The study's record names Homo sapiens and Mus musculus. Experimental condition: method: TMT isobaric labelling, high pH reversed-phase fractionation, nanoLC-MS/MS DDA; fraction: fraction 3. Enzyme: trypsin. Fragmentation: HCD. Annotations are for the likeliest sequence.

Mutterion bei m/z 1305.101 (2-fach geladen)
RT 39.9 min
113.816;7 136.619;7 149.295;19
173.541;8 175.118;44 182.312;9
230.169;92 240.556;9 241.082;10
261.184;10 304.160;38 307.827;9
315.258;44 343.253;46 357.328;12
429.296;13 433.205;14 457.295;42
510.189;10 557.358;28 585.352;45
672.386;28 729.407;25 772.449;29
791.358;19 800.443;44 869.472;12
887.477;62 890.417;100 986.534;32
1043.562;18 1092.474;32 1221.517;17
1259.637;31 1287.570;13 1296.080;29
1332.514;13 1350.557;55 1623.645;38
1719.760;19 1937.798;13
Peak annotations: 175.118 (y1+), 304.160 (y2+), 433.205 (y3+), 890.417 (y7+), 1092.474 (y9+), 1221.517 (y10+), 1350.557 (y11+), 1623.645 (y14+), 1937.798 (y18+), 343.253 (b1+), 457.295 (b2+), 585.352 (b3+), 672.386 (b4+), 729.407 (b5+), 800.443 (b6+), 887.477 (b7+), 986.534 (b8+), 1043.562 (b9+), 1259.637 (b11+), 869.472 (b7-H2O+), 315.258 (a1+), 429.296 (a2+), 557.358 (a3+), 772.449 (a6+), 1296.080 (precursor-H2O++), 230.169 (intact tag)
Best match: (+229.16)-LNQSGASVGTDEESDVTQEEER
Reliability: very strong
Competing matches: n/a
Elemental formula: C101[13C]4H170N29[15N]O47
Theoretical neutral mass: 2608.1939 Da
Matched intensity: 85%
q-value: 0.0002
Taxon: Mus musculus
Order not shown by the fragments: T10-D11, S14-D15, V16-E19